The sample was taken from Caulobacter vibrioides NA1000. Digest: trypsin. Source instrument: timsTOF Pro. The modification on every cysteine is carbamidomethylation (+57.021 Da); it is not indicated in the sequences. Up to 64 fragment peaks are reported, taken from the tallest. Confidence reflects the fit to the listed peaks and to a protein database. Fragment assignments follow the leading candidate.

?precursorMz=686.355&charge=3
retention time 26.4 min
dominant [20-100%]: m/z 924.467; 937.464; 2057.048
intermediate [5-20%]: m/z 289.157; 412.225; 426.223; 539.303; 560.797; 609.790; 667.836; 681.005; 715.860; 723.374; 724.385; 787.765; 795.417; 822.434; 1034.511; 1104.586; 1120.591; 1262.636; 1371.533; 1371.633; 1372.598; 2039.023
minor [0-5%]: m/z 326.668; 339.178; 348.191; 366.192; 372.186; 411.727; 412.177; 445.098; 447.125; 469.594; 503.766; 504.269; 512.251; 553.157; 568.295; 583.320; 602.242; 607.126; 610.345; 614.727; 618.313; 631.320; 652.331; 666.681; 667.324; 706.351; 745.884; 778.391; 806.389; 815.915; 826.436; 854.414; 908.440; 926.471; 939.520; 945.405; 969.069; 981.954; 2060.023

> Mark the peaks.
289.157: y3, 326.668: b5^2, 411.727: b7^2, 426.223: y4, 503.766: y10-NH3^2, 504.269: y10-NH3^2 M+1, 539.303: y5, 560.797: y11^2, 609.790: y12-NH3^2, 610.345: y6, 618.313: y12^2, 652.331: b5, 667.324: b12^2, 667.836: y13^2, 706.351: b6-NH3, 723.374: b6, 724.385: y7, 778.391: y8-NH3, 795.417: y8, 822.434: b7, 924.467: y9, 937.464: b8, 1034.511: b9, 1120.591: y11, 1262.636: b11, 2057.048: parent

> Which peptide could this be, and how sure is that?
FRPNHAVDPVEANALHGGR
Match confidence: 99%

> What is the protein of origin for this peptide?
CLC voltage-gated chloride channel (CCNA_02638, A0A0H3CCM1), residues 128 to 146.

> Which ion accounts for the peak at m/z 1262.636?
For m/z 1262.636, the assignment is b11: the first 11 residues (FRPNHAVDPVE), charge 1+.

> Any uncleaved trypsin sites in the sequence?
No.

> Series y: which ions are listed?
y3, y4, y5, y6, y7, y8, y9, y11, y12 and y13.